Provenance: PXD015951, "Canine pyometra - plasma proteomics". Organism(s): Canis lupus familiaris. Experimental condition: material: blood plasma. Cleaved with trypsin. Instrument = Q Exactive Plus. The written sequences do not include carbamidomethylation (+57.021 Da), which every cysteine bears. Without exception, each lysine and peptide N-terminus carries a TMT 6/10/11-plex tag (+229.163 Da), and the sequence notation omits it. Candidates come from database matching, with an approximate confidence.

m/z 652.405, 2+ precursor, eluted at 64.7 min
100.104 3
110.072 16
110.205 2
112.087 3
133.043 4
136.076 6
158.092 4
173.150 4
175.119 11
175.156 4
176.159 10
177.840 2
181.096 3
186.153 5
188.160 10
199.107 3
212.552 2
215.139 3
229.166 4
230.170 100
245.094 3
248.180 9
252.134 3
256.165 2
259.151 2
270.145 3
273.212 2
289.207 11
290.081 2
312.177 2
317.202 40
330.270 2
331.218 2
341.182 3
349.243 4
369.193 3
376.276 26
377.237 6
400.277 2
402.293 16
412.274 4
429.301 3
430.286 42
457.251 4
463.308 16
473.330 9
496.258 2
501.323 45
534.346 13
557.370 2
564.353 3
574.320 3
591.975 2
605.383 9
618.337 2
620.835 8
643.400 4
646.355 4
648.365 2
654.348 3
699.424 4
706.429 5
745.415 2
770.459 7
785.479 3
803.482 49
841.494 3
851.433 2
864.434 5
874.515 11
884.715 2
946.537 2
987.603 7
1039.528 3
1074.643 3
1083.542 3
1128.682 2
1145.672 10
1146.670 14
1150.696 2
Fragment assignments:
ion	m/z
y1	376.28
y2	463.31
y3	534.35
y4	605.38
y5	706.43
y6	803.48
y7	874.52
y8	987.60
b1	317.20
b2	430.29
b3	501.32
b5	699.42
b6	770.46
b7	841.49
y6-H2O	785.48
b2-H2O	412.27
a1	289.21
a2	402.29
a3	473.33
precursor-H2O^2+	643.40
int. PT-H2O	181.10
int. PT	199.11
int. APT-H2O	252.13
int. APT	270.15
int. APTA	341.18
intact tag	230.17
Proposed sequence: SLAPTAASK 99%
Modified residues: only the fixed ones
Formula: C52[13C]8H104N12[15N]2O17
Intensity explained: 67%
Measured neutral mass: 1302.795 Da